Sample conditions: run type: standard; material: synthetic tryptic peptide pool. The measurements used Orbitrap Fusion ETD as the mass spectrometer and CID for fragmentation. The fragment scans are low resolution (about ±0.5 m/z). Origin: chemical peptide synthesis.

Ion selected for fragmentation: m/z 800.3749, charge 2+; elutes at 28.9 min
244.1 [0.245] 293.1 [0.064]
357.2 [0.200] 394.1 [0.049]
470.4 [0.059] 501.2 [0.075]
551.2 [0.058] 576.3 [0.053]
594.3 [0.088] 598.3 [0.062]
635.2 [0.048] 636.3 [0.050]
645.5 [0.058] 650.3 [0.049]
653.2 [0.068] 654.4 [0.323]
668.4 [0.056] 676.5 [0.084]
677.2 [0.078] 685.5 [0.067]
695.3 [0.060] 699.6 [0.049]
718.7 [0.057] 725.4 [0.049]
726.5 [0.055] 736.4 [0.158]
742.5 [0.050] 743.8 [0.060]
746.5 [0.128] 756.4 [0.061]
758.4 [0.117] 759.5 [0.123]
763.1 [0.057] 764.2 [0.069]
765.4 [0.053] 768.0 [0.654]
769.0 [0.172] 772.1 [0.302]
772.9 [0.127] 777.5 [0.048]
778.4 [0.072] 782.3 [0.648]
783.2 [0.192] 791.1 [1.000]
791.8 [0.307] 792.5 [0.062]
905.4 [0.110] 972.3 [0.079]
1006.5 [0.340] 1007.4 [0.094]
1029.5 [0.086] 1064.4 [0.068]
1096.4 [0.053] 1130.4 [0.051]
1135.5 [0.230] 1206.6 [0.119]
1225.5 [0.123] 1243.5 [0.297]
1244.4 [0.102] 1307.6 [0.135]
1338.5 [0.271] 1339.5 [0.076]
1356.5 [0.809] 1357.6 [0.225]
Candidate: YETAETM[+15.9949]C[+57.0215]QILPK
Reliability: 0.99
Modifications: oxidation on M7 and carbamidomethylation on C8
Precursor mass error: +2.0 ppm
Intensity explained: 53%
Bond coverage: 10 of 12
Ions assigned: y2+ 244.1 | y3+ 357.2 | y4+ 470.4 | y5+ 598.3 | y6+ 758.4 | y7+ 905.4 | y8+ 1006.5 | y9+ 1135.5 | y10+ 1206.6 | y11+ 1307.6 | y11++ 654.4 | b2+ 293.1 | b3+ 394.1 | b5+ 594.3 | b6+ 695.3 | b9+ 1130.4 | b10+ 1243.5 | b11+ 1356.5 | b5-H2O+ 576.3 | b10-H2O+ 1225.5 | b11-H2O+ 1338.5 | p-H2O++ 791.1 | y8+ 13C 1007.4 | b10+ 13C 1244.4 | b11+ 13C 1357.6